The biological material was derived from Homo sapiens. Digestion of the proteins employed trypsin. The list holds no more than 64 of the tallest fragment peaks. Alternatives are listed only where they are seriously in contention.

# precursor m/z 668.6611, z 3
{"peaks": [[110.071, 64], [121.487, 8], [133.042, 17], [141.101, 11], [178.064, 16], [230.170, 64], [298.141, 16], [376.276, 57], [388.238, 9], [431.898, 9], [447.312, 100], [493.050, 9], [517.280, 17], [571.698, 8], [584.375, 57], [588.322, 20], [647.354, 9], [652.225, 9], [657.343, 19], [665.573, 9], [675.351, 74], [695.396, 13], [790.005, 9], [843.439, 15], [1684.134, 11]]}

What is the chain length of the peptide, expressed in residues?
The peptide has 14 residues.

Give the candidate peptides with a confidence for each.
(+229.16)-SAEASPAEC(+57.02)C(+57.02)QHAK(+229.16)
Posterior probability: 99%

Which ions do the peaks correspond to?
{"376.276": "y1+", "447.312": "y2+", "584.375": "y3+", "388.238": "b2+", "517.280": "b3+", "588.322": "b4+", "675.351": "b5+", "843.439": "b7+", "695.396": "y4-NH3+", "657.343": "b5-H2O+", "647.354": "a5+", "298.141": "internal PAE", "110.071": "imm(H)", "133.042": "imm(C(cam))", "230.170": "whole tag"}

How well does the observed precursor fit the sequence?
The m/z calculates to 668.6608, so the error is +0.4 ppm.